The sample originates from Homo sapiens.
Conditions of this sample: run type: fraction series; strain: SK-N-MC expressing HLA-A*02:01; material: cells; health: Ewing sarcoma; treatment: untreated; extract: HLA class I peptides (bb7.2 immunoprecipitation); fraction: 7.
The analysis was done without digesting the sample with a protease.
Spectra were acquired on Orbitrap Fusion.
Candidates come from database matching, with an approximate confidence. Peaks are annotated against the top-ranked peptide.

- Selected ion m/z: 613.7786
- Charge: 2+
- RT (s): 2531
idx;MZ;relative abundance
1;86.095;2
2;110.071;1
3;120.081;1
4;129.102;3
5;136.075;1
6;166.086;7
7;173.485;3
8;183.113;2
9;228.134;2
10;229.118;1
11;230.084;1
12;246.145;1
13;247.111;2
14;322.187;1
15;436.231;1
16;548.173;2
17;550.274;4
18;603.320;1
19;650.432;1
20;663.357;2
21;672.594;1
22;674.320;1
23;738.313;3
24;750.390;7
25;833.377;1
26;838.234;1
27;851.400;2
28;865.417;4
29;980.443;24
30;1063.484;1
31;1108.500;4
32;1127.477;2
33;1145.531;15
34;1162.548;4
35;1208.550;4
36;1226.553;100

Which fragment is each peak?
* 166.086 = y1
* 322.187 = y2
* 436.231 = y3
* 550.274 = y4
* 663.357 = y5
* 750.390 = y6
* 865.417 = y7
* 980.443 = y8
* 1127.477 = y9
* 247.111 = b2
* 1063.484 = y9-CH4SO
* 183.113 = b2-CH4SO
* 1226.553 = prec
* 86.095 = L/I immonium
* 120.081 = F immonium

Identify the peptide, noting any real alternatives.
VM(+15.99)DDSINNRF [99%]

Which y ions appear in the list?
y1, y2, y3, y4, y5, y6, y7, y8 and y9.